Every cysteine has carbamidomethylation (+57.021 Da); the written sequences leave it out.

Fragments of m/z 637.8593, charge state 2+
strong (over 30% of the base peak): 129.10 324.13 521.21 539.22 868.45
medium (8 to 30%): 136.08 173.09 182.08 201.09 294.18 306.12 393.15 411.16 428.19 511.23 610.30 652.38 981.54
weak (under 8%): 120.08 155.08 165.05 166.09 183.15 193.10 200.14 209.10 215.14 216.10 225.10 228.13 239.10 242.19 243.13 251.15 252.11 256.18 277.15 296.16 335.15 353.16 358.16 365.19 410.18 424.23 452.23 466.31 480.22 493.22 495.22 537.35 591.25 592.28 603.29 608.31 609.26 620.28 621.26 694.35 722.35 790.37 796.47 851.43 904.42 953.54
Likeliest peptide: RVPIADTDIKF [99%]
PTMs: none
Molecular formula: C58H95N15O17
Calculated mass: 1273.7030 Da
Error: +0.8 ppm
Matched intensity: 28%
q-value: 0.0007
Species: Caenorhabditis elegans
Termini: one end was not made by the enzyme
Assigned peaks:
imm F 120.08
y1 166.09
b2 256.18
y2-NH3 277.15
y2 294.18
b4 466.31
b5 537.35
b6 652.38
b8-NH3 851.43
b8 868.45
a9 953.54
b9 981.54

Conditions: The specimen is from Caenorhabditis elegans. The study asks whether the disordered C-terminal domain of the synaptonemal complex protein SYP-4 carries phosphorylation sites that regulate meiotic crossovers in C. elegans. HA-tagged SYP-4 was immunoprecipitated from meiotic nuclei of synchronised young adults (three biological replicates; two trypsin-digested, one chymotrypsin-digested) and analysed for phosphosites. There are no treatment or genotype comparisons. Sample conditions: strain: syp-4::ha(ie29); gfp::cosa-1(meIs8); genotype: HA-tagged SYP-4, GFP-tagged COSA-1; material: meiotic nuclei from germline; time: young adult (48 hours after L1); medium: peptone-enriched nematode growth medium with E. coli OP50; treatment: bait: anti-HA antibody (SYP-4::HA); extract: anti-HA immunoprecipitation, in-gel digestion. The protease used was chymotrypsin.